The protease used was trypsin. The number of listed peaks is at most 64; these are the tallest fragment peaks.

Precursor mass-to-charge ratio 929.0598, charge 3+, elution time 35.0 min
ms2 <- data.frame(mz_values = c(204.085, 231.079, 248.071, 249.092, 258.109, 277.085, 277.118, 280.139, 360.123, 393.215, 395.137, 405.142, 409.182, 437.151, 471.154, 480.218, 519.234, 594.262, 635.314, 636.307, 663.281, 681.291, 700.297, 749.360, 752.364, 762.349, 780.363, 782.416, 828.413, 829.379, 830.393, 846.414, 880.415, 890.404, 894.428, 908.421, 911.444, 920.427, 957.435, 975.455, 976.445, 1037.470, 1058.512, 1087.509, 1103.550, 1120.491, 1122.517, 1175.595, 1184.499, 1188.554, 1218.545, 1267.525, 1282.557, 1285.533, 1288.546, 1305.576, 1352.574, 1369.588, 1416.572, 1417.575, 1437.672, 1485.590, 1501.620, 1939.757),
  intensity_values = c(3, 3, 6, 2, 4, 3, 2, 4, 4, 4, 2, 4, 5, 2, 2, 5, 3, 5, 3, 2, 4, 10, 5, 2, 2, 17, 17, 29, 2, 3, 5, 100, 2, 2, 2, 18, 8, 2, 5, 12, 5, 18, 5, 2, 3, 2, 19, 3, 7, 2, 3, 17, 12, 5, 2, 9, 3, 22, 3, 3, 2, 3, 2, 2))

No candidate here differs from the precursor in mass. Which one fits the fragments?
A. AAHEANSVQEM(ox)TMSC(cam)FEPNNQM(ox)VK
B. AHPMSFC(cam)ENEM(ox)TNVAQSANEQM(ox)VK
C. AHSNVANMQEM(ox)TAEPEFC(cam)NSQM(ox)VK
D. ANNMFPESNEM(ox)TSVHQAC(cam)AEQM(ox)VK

Option A: AAHEANSVQEM(ox)TMSC(cam)FEPNNQM(ox)VK.

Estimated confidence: very high
Ions assigned:
* 248.071 = int SC(cam)
* 258.109 = int QE
* 277.085 = int EM(ox)
* 277.118 = int FE
* 280.139 = b(3)
* 393.215 = y(3)
* 395.137 = int SC(cam)F
* 405.142 = int QEM(ox)
* 409.182 = b(4)
* 437.151 = int C(cam)FE
* 480.218 = b(5)
* 519.234 = b(10)^2
* 594.262 = b(6)
* 635.314 = y(5)
* 663.281 = b(7)-H2O
* 681.291 = b(7)
* 749.360 = y(6)
* 752.364 = a(8)
* 762.349 = b(8)-H2O
* 780.363 = b(8)
* 782.416 = y(7)-CH4SO
* 829.379 = y(7)-NH3
* 846.414 = y(7)
* 890.404 = b(9)-H2O
* 908.421 = b(9)
* 957.435 = y(8)-H2O
* 975.455 = y(8)
* 1037.470 = b(10)
* 1122.517 = y(9)
* 1184.499 = b(11)
* 1267.525 = b(12)-H2O
* 1282.557 = y(10)
* 1285.533 = b(12)
* 1352.574 = y(11)-NH3
* 1369.588 = y(11)
* 1416.572 = b(13)
* 1417.575 = b(13) iso1
* 1485.590 = b(14)-H2O
* 1939.757 = b(17)